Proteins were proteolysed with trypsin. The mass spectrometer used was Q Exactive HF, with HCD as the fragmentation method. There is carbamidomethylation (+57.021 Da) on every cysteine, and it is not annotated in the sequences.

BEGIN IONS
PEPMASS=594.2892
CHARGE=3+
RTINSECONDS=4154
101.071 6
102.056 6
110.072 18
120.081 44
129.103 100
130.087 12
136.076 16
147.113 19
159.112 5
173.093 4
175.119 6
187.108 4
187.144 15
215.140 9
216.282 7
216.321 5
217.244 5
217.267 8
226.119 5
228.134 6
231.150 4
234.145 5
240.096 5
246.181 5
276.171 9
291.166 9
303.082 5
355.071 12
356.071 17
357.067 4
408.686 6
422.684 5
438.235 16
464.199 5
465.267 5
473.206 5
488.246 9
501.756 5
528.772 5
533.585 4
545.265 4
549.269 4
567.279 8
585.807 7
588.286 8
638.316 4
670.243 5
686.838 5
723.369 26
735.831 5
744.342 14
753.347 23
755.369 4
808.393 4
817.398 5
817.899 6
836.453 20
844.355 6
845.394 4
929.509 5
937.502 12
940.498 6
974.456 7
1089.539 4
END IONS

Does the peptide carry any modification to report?
No modifications to list.

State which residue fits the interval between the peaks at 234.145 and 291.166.
Taking the difference yields 57.021, in agreement with glycine (G), residue mass 57.021.

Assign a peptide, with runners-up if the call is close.
FKDDSNHTIGVEFGSK (very strong, 99%)

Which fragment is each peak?
129.103,y1-H2O
120.081,Imm-F
723.369,y7
753.347,y14++
836.453,y8
147.113,y1
110.072,Imm-H
438.235,y4
187.144,internal-TI-CO
744.342,y14-H2O++
937.502,y9
130.087,y1-NH3
291.166,y3
276.171,b2
215.140,internal-TI
567.279,y5
588.286,prec-H2O+++
817.899,y15++ isotope
102.056,Imm-E
844.355,b7
817.398,y15++
473.206,b8++
234.145,y2
464.199,b8-H2O++
422.684,b7++
528.772,y10-H2O++
808.393,y15-H2O++
545.265,y15+++
549.269,y5-H2O
638.316,y12++